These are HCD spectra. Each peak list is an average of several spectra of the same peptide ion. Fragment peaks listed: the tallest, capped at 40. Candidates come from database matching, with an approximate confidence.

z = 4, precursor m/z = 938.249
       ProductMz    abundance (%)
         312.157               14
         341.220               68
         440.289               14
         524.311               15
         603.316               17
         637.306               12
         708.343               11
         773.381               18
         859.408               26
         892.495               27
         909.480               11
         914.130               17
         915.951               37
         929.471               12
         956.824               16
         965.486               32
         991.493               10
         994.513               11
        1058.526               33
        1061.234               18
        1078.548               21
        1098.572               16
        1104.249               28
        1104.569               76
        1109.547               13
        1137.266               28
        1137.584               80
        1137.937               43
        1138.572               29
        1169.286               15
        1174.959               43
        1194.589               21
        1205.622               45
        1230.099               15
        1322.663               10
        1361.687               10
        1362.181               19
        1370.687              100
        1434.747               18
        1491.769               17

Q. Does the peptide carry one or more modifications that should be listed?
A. No.

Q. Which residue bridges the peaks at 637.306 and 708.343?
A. The two peaks differ by 71.037; this matches alanine (A), residue mass 71.037.

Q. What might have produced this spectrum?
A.
#1 VQLVETVIKPALANGTWVIGDRHDLSTQAYQGGGR (99%)

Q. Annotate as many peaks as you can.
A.
y6 637.31
y7 +A 708.34
y11 1137.58
y14 2+ +RHD 773.38
y16 2+ +GD 859.41
y17 2+ +I 915.95
y18 2+ +V 965.49
y19 2+ +W 1058.53
y22 2+ +NGT 1194.59
y23 2+ +A 1230.10
y26 2+ +PAL 1370.69
y26 3+ 914.13
y27 2+ +K 1434.75
y27 3+ 956.82
y28 3+ +I 994.51
y30 3+ +TV 1061.23
y31 3+ +E 1104.25
y32 3+ +V 1137.27
y33 3+ +L 1174.96
b3 +VQL 341.22
b4 +V 440.29
y26-H2O 2+ 1361.69
y26-NH3 2+ 1362.18
y31 3+ isotope 1104.57
y11 isotope 1138.57